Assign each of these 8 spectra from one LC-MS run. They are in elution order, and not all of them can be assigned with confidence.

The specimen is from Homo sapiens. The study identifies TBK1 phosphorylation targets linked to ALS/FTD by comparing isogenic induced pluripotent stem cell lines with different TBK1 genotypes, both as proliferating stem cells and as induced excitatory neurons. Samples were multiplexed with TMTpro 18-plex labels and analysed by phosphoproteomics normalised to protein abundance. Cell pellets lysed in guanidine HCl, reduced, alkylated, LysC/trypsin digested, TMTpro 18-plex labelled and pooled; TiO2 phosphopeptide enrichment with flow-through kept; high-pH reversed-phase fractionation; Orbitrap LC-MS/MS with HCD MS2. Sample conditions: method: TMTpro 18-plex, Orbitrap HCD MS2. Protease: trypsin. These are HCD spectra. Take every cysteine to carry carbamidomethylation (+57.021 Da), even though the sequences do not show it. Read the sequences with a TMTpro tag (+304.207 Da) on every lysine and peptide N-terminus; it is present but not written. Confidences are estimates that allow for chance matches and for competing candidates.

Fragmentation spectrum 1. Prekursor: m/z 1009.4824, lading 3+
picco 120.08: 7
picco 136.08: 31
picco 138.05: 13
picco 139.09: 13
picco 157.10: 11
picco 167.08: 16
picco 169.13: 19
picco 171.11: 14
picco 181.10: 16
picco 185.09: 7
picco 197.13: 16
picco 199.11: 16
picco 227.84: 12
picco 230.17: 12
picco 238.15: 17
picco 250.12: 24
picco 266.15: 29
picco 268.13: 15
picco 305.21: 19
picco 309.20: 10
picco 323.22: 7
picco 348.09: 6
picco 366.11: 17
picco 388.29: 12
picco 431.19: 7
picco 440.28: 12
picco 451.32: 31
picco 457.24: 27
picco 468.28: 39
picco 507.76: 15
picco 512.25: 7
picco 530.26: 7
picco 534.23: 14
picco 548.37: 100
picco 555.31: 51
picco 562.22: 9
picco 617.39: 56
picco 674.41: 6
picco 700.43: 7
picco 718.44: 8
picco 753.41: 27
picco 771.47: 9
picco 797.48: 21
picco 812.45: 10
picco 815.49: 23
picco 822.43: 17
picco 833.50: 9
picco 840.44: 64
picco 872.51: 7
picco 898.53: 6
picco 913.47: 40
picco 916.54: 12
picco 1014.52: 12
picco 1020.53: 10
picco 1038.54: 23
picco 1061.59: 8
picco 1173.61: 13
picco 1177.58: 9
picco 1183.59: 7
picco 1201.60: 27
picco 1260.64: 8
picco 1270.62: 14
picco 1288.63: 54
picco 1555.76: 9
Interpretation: YSPTSPTYSPTS[Phospho]PVYTPTS[Phospho]PK
Reliability: probable, 85%
Alternatives: YSPTSPTYSPT[Phospho]SPVYTPTS[Phospho]PK, unlikely, 10%
Formula: C119[13C]14H204N24[15N]4O47P2 | Error: -0.2 ppm | Intensity explained: 78% | Cleavages seen: 12 of 20 | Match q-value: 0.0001 | Order taken from the database: P3-T4, P6-T7, P10-V14, P17-S19
Explained peaks, assuming the first:
imm(Y): 136.08
internal-SP-CO: 157.10
internal-SP-H2O: 167.08
internal-PV-CO: 169.13
internal-PT-CO: 171.11
internal-PT-H2O: 181.10
internal-SP: 185.09
internal-PV: 197.13
internal-PT: 199.11
tag ion: 305.21
y3-H3PO4++: 309.20
internal-PTS[Phospho]-H2O: 348.09
internal-PTS[Phospho]: 366.11
a1: 440.28
y1: 451.32
y5++: 457.24
b1: 468.28
y6++: 507.76
y2: 548.37
b2: 555.31
internal-PTS[Phospho]PV: 562.22
y3-H3PO4: 617.39
y4-H3PO4: 718.44
b4: 753.41
a5: 812.45
y5-H3PO4: 815.49
b5-H2O: 822.43
b5: 840.44
y5: 913.47
y6-H3PO4: 916.54
y6: 1014.52
b7-H2O: 1020.53
b7: 1038.54
a8: 1173.61
y7: 1177.58
b8-H2O: 1183.59
b8: 1201.60
a9: 1260.64
b9-H2O: 1270.62
b9: 1288.63
b12-H3PO4: 1555.76

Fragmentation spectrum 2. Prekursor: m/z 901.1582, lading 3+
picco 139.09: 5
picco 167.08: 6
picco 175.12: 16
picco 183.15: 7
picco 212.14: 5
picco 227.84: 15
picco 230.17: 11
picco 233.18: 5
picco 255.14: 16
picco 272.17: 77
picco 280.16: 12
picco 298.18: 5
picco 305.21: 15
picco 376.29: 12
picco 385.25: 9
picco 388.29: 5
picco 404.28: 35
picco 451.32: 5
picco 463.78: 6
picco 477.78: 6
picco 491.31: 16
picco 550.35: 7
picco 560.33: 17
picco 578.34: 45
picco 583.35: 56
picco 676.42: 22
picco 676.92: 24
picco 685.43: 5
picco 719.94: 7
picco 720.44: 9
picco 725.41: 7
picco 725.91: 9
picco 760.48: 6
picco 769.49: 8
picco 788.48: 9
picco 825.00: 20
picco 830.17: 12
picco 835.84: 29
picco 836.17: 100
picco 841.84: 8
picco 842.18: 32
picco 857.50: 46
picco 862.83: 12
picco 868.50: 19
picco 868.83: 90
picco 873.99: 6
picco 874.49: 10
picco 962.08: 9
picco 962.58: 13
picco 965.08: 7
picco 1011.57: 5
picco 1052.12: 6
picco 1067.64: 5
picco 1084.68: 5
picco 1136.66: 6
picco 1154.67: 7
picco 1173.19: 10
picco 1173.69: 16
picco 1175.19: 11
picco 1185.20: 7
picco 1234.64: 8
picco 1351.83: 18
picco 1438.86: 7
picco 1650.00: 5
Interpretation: VSSPLS[Phospho]PLSPGIKS[Phospho]PTIPR
Reliability: confident, 99%
Alternatives: n/a
Formula: C103[13C]14H201N25[15N]4O38P2 | Error: +0.5 ppm | Intensity explained: 55% | Cleavages seen: 10 of 18 | Order taken from the database: P4-L5, P7-S9, P10-S14, P15-T16
Explained peaks:
y1: 175.12
y2-NH3: 255.14
y2: 272.17
internal-SPL-H2O: 280.16
internal-SPL: 298.18
tag ion: 305.21
a1: 376.29
y3: 385.25
b1: 404.28
b2: 491.31
a3: 550.35
b3-H2O: 560.33
b3: 578.34
y5: 583.35
y10-H3PO4++: 676.42
y10-H3PO4++ 13C: 676.92
y11-H3PO4++: 719.94
y11-H3PO4++ 13C: 720.44
y10++: 725.41
y10++ 13C: 725.91
a5: 760.48
b5: 788.48
y13-H3PO4++: 825.00
b6-H3PO4: 857.50
p-H3PO4+++: 868.50
y13++: 873.99
y13++ 13C: 874.49
b8-H3PO4: 1067.64
y7-H3PO4: 1084.68
b9-H3PO4: 1154.67
b9-H2O: 1234.64
y10-H3PO4: 1351.83
y11-H3PO4: 1438.86

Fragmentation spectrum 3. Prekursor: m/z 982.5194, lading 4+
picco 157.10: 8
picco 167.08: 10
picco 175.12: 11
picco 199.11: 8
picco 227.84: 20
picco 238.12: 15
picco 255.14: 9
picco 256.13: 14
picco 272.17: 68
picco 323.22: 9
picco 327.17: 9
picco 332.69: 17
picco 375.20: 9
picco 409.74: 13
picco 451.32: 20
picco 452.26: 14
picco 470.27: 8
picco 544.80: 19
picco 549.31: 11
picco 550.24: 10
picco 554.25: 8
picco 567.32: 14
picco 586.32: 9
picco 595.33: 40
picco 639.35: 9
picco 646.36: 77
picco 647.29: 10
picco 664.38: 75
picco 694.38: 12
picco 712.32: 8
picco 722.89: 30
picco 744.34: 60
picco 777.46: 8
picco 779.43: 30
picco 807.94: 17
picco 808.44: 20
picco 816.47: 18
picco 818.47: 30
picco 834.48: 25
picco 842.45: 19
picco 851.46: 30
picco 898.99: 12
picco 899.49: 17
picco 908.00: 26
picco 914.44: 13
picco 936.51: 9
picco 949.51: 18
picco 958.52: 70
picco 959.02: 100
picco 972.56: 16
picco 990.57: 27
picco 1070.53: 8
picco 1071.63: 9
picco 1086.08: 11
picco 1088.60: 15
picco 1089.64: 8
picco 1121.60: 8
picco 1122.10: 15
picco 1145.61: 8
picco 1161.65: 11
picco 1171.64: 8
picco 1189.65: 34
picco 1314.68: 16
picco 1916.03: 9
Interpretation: RLEDQAATPTGLGSLTPSAAGSTASLVGVGLPPPT[Phospho]PR
Reliability: likely, 75%
Alternatives: RLEDQAATPTGLGSLTPSAAGSTAS[Phospho]LVGVGLPPPTPR, unlikely, 15%; RLEDQAATPTGLGSLTPSAAGS[Phospho]TASLVGVGLPPPTPR, unlikely, 5%
Explained peaks, assuming the first:
internal-VG: 157.10
y1: 175.12
internal-TP: 199.11
internal-PTG-H2O: 238.12
y2-NH3: 255.14
internal-PTG: 256.13
y2: 272.17
internal-PSAA: 327.17
b4++: 409.74
y4-H3PO4: 452.26
b7++: 544.80
y5-H3PO4: 549.31
y4: 550.24
b8-H2O++: 586.32
b8++: 595.33
y6-H3PO4: 646.36
y5: 647.29
b10++: 694.38
b11++: 722.89
y6: 744.34
b12++: 779.43
b13++: 807.94
b13++ 13C: 808.44
y8-H3PO4: 816.47
b4: 818.47
b14-H2O++: 842.45
b14++: 851.46
b15-H2O++: 898.99
b15-H2O++ 13C: 899.49
b15++: 908.00
y8: 914.44
b16-H2O++: 949.51
b16++: 958.52
b16++ 13C: 959.02
y10-H3PO4: 972.56
y10: 1070.53
y11-H3PO4: 1071.63
b19++: 1086.08
b7: 1088.60
b20++: 1121.60
b20++ 13C: 1122.10
a8: 1161.65
b8-H2O: 1171.64
b8: 1189.65
b25-NH3++: 1314.68
b16: 1916.03

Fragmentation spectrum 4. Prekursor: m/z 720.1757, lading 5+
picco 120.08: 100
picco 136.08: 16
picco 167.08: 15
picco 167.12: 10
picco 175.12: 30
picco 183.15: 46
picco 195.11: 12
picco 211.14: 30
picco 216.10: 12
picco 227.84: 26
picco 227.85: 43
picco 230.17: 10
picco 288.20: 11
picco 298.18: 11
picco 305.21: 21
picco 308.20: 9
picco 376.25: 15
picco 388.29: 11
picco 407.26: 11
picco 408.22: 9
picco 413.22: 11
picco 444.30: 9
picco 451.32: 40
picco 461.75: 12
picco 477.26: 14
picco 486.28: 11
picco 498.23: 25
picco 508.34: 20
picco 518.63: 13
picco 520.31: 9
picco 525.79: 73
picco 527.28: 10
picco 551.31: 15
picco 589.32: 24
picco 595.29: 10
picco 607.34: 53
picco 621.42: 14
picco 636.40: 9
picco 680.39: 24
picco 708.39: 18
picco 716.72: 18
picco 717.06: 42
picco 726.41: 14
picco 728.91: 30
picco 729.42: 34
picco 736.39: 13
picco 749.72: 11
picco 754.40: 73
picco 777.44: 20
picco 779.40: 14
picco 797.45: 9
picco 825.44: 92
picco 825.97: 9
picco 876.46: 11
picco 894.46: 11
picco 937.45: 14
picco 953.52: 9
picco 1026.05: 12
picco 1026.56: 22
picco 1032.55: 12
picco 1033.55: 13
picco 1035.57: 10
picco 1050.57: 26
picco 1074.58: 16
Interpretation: ASGSFAPISQTPPSFS[Phospho]PPPPLVPPAPEDLRR
Reliability: likely, 75%
Alternatives: ASGSFAPISQTPPS[Phospho]FSPPPPLVPPAPEDLRR, unlikely, 20%
Explained peaks, assuming the first:
imm(F): 120.08
internal-PP-CO: 167.12
y1: 175.12
internal-PI-CO: 183.15
internal-PP: 195.11
internal-PI: 211.14
internal-SQ: 216.10
internal-PIS: 298.18
tag ion: 305.21
internal-PPL: 308.20
b1: 376.25
internal-PPLV: 407.26
y3: 444.30
y8++: 477.26
y13+++: 486.28
y14+++: 518.63
b3: 520.31
y9++: 525.79
internal-PISQT: 527.28
b4-H2O: 589.32
b4: 607.34
y12++: 680.39
a5: 726.41
y13++: 728.91
y13++ 13C: 729.42
b5-H2O: 736.39
b5: 754.40
y14++: 777.44
a6: 797.45
b6: 825.44
y15++: 825.97
y8: 953.52
y19-H3PO4++: 1026.05
y19-H3PO4++ 13C: 1026.56
y9-H2O: 1032.55
y9-NH3: 1033.55
b8: 1035.57
y9: 1050.57
y20-H3PO4++: 1074.58

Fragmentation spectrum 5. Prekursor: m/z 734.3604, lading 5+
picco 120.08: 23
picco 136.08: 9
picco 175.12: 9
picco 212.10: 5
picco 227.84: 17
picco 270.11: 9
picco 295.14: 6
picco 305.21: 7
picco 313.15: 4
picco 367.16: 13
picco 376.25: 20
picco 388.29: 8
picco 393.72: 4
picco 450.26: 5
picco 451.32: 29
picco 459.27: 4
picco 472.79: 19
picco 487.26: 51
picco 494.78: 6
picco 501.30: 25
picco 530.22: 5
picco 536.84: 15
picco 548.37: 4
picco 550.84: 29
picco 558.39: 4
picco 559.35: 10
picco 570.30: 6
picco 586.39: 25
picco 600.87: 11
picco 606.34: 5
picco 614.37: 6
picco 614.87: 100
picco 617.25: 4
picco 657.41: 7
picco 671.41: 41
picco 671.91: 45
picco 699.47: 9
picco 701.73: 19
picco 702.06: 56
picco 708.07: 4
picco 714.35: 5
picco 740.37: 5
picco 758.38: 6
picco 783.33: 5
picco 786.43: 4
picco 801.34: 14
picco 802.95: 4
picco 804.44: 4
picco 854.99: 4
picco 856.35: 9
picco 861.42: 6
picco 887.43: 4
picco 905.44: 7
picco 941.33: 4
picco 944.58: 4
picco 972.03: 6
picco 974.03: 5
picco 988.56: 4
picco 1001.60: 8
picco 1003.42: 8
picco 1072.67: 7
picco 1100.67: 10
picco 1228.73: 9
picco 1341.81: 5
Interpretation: RVVLGDGVQLPPGDYSTT[Phospho]PGGTLFSTT[Phospho]PGGTR
Reliability: unlikely, 35%
Alternatives: RVVLGDGVQLPPGDYS[Phospho]TTPGGTLFSTT[Phospho]PGGTR, unlikely, 20%; RVVLGDGVQLPPGDYST[Phospho]TPGGTLFSTT[Phospho]PGGTR, unlikely, 10%; RVVLGDGVQLPPGDYSTTPGGT[Phospho]LFSTT[Phospho]PGGTR, unlikely, 10%; other, unlikely, 25%
Explained peaks, assuming the first:
imm(F): 120.08
imm(Y): 136.08
y1: 175.12
internal-PGG: 212.10
internal-PGD: 270.11
tag ion: 305.21
internal-PGGT: 313.15
internal-PPGD: 367.16
b6++: 472.79
y5: 487.26
b7++: 501.30
internal-PPGDY: 530.22
b8++: 550.84
y6-H3PO4: 570.30
b9++: 614.87
internal-PPGDYS: 617.25
b10++: 671.41
b10++ 13C: 671.91
y8-H3PO4: 758.38
y8: 856.35
y9-H3PO4: 905.44
b6: 944.58
b7: 1001.60
y9: 1003.42
a8: 1072.67
b8: 1100.67
b9: 1228.73
b10: 1341.81

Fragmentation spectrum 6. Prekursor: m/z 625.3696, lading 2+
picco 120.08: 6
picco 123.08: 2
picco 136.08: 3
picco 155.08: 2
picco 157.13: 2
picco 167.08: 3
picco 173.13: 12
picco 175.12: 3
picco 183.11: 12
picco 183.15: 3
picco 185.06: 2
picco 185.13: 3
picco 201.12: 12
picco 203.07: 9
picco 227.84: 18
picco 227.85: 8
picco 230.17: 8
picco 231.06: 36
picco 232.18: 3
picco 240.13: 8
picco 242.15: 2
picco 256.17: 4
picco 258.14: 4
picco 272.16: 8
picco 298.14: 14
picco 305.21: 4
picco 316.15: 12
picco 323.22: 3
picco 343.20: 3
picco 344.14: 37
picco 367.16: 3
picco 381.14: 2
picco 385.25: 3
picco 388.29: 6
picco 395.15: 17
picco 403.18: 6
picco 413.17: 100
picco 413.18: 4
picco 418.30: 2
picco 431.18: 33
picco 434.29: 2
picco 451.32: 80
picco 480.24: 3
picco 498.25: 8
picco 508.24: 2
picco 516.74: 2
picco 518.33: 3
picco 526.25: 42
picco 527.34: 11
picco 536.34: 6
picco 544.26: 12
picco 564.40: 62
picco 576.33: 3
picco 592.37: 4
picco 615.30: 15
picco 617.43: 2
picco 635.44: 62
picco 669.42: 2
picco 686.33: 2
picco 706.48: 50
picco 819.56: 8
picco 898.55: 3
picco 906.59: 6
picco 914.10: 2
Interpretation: no peptide assigned

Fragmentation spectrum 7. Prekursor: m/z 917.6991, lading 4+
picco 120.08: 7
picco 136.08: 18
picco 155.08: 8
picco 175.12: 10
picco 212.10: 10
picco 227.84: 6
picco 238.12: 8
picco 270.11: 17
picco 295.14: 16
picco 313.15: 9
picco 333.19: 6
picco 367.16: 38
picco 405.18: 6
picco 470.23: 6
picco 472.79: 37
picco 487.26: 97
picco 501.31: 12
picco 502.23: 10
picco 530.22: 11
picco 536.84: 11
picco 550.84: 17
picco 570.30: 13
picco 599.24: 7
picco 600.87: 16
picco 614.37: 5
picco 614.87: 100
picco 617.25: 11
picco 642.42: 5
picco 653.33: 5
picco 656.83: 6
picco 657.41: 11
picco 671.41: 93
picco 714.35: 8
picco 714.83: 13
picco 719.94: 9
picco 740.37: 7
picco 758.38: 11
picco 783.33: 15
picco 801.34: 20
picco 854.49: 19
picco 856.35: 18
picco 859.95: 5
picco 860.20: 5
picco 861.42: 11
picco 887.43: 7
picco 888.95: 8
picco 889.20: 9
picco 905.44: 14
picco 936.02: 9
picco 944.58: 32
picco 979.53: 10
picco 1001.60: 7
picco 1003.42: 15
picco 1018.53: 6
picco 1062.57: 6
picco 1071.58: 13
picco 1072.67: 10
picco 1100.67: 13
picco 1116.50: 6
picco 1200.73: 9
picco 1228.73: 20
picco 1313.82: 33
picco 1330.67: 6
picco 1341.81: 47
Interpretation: RVVLGDGVQLPPGDYSTT[Phospho]PGGTLFSTT[Phospho]PGGTR
Reliability: likely, 80%
Alternatives: RVVLGDGVQLPPGDYST[Phospho]TPGGTLFSTT[Phospho]PGGTR, unlikely, 10%
Explained peaks, assuming the first:
imm(F): 120.08
imm(Y): 136.08
internal-PG: 155.08
y1: 175.12
internal-PGG: 212.10
internal-PGD: 270.11
internal-PGGT: 313.15
y3: 333.19
internal-PPGD: 367.16
y5-NH3: 470.23
b6++: 472.79
y5: 487.26
b7++: 501.31
internal-PPGDY: 530.22
b8++: 550.84
y6-H3PO4: 570.30
b9++: 614.87
internal-PPGDYS: 617.25
b3-NH3: 642.42
b10++: 671.41
y14++: 714.83
b11++: 719.94
y8-H3PO4: 758.38
b14++: 854.49
y8: 856.35
y9-H3PO4: 905.44
b15++: 936.02
b6: 944.58
b16++: 979.53
b7: 1001.60
y9: 1003.42
y10-H3PO4: 1018.53
b18-H3PO4++: 1071.58
a8: 1072.67
b8: 1100.67
y10: 1116.50
a9: 1200.73
b9: 1228.73
a10: 1313.82
y14-H3PO4: 1330.67
b10: 1341.81

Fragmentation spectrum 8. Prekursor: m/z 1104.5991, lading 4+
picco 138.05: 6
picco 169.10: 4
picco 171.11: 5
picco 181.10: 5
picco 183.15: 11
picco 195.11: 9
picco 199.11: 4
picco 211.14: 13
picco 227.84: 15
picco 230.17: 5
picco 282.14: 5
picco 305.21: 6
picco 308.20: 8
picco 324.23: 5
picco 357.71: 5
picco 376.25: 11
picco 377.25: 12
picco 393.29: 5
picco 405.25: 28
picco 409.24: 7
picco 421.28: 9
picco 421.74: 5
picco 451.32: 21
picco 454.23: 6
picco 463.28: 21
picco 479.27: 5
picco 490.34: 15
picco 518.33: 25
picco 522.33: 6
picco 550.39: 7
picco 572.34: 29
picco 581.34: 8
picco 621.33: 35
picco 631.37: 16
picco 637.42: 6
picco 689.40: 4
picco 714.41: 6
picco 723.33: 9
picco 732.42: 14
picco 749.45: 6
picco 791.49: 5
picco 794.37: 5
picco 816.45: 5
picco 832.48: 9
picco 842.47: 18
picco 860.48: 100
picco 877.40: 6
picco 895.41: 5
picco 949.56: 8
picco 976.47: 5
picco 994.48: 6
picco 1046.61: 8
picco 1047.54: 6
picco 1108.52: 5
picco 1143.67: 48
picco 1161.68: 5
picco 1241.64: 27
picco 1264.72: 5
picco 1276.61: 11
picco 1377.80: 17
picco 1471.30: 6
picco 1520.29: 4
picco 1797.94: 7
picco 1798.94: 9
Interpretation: ASPATQPPPLLPPSATGPDATVGGPAPTPLLPPSAT[Phospho]ASVK
Reliability: likely, 75%
Alternatives: ASPATQPPPLLPPSATGPDATVGGPAPTPLLPPS[Phospho]ATASVK, unlikely, 5%; ASPATQPPPLLPPSATGPDATVGGPAPTPLLPPSATAS[Phospho]VK, unlikely, 5%
Explained peaks, assuming the first:
internal-PA: 169.10
internal-PT-CO: 171.11
internal-PT-H2O: 181.10
internal-PL-CO: 183.15
internal-PP: 195.11
internal-PT: 199.11
internal-PL: 211.14
internal-PPS: 282.14
tag ion: 305.21
internal-PPL: 308.20
internal-PLL: 324.23
b1: 376.25
internal-PPPL: 405.25
internal-PTPL: 409.24
internal-PPLL: 421.28
y1: 451.32
internal-PPSAT: 454.23
b2: 463.28
internal-PPPLL: 518.33
internal-PTPLL: 522.33
y2: 550.39
y9-H3PO4++: 572.34
y9++: 621.33
b4: 631.37
y3: 637.42
b5-H2O: 714.41
b5: 732.42
y5-H3PO4: 791.49
a6: 832.48
b6-H2O: 842.47
b6: 860.48
y7-H3PO4: 949.56
y8-H3PO4: 1046.61
y7: 1047.54
y9-H3PO4: 1143.67
y9: 1241.64
b10: 1264.72
b11: 1377.80